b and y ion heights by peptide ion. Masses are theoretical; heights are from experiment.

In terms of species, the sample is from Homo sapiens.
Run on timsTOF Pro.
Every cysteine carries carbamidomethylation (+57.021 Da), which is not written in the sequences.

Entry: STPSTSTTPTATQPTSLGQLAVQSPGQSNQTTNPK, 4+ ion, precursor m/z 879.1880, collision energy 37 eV
mz=286.140; ab=47; id=b3
mz=459.256; ab=80; id=y4
mz=560.304; ab=44; id=y5
mz=662.299; ab=100; id=b7
mz=802.405; ab=75; id=y7
mz=889.437; ab=17; id=y8
mz=1074.517; ab=42; id=y10
mz=1171.570; ab=53; id=y11
mz=1258.602; ab=59; id=y12
mz=1386.661; ab=17; id=y13

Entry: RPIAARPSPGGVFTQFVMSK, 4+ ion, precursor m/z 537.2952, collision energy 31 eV
mz=255.163; ab=44; id=b5^2
mz=365.185; ab=29; id=y3
mz=367.245; ab=35; id=b3
mz=438.282; ab=29; id=b4
mz=464.254; ab=42; id=y4
mz=502.293; ab=50; id=b10^2
mz=530.804; ab=100; id=b11^2
mz=580.338; ab=71; id=b12^2
mz=611.322; ab=29; id=y5
mz=653.873; ab=41; id=b13^2
mz=704.396; ab=21; id=b14^2
mz=739.381; ab=33; id=y6
mz=768.426; ab=37; id=b15^2
mz=819.427; ab=17; id=y15^2
mz=840.428; ab=41; id=y7
mz=841.960; ab=29; id=b16^2

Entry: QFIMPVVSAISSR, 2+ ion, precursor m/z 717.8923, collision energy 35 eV
mz=276.134; ab=64; id=b2
mz=349.183; ab=24; id=y3
mz=389.218; ab=100; id=b3
mz=462.267; ab=27; id=y4
mz=520.259; ab=26; id=b4
mz=533.304; ab=20; id=y5
mz=617.312; ab=16; id=b5
mz=620.336; ab=11; id=y6
mz=716.380; ab=21; id=b6
mz=719.405; ab=14; id=y7
mz=818.473; ab=19; id=y8
mz=915.526; ab=70; id=y9
mz=973.518; ab=18; id=b9
mz=1046.566; ab=35; id=y10
mz=1159.650; ab=16; id=y11
mz=1306.719; ab=29; id=y12

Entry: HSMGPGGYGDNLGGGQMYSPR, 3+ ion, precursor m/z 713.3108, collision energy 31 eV
mz=272.172; ab=33; id=y2
mz=312.632; ab=38; id=b7^2
mz=356.139; ab=39; id=b3
mz=359.204; ab=30; id=y3
mz=391.187; ab=44; id=y6^2
mz=413.160; ab=32; id=b4
mz=476.719; ab=43; id=y9^2
mz=480.187; ab=39; id=b10^2
mz=510.213; ab=52; id=b5
mz=522.267; ab=41; id=y4
mz=533.261; ab=41; id=y10^2
mz=537.209; ab=42; id=b11^2
mz=567.234; ab=24; id=b6
mz=590.282; ab=46; id=y11^2
mz=593.751; ab=56; id=b12^2
mz=622.262; ab=49; id=b13^2
mz=624.256; ab=34; id=b7
mz=653.308; ab=48; id=y5
mz=743.312; ab=28; id=b16^2
mz=781.366; ab=21; id=y6
mz=787.319; ab=23; id=b8
mz=808.833; ab=29; id=b17^2
mz=838.388; ab=25; id=y7
mz=844.341; ab=23; id=b9
mz=895.409; ab=36; id=y8
mz=933.880; ab=57; id=b19^2
mz=952.431; ab=100; id=y9
mz=959.368; ab=26; id=b10
mz=1065.515; ab=27; id=y10
mz=1073.411; ab=54; id=b11
mz=1186.495; ab=21; id=b12

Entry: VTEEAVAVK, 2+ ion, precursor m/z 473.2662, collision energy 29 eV
mz=201.123; ab=27; id=b2
mz=330.166; ab=24; id=b3
mz=459.209; ab=17; id=b4
mz=487.324; ab=2; id=y5
mz=616.366; ab=34; id=y6
mz=629.314; ab=24; id=b6
mz=700.351; ab=12; id=b7
mz=745.409; ab=100; id=y7

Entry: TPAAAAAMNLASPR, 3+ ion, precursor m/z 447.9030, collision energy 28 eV
mz=270.145; ab=15; id=b3
mz=272.166; ab=48; id=y5^2
mz=272.172; ab=12; id=y2
mz=329.188; ab=22; id=y6^2
mz=341.182; ab=4; id=b4
mz=359.204; ab=10; id=y3
mz=412.219; ab=11; id=b5
mz=430.226; ab=59; id=y8^2
mz=430.241; ab=100; id=y4
mz=483.256; ab=11; id=b6
mz=543.325; ab=59; id=y5
mz=554.293; ab=37; id=b7
mz=657.368; ab=5; id=y6
mz=685.334; ab=5; id=b8
mz=799.377; ab=21; id=b9
mz=859.445; ab=5; id=y8

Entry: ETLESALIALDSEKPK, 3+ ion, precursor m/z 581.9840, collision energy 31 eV
mz=244.166; ab=53; id=y2
mz=294.671; ab=52; id=y5^2
mz=344.182; ab=35; id=b3
mz=352.185; ab=69; id=y6^2
mz=372.261; ab=46; id=y3
mz=444.245; ab=64; id=y8^2
mz=473.224; ab=48; id=b4
mz=500.787; ab=38; id=y9^2
mz=501.303; ab=41; id=y4
mz=557.329; ab=100; id=y10^2
mz=560.256; ab=28; id=b5
mz=588.335; ab=80; id=y5
mz=592.848; ab=58; id=y11^2
mz=631.293; ab=58; id=b6
mz=636.364; ab=36; id=y12^2
mz=700.885; ab=68; id=y13^2
mz=703.362; ab=76; id=y6
mz=744.377; ab=39; id=b7
mz=757.427; ab=53; id=y14^2
mz=816.446; ab=26; id=y7
mz=887.483; ab=82; id=y8
mz=1000.567; ab=40; id=y9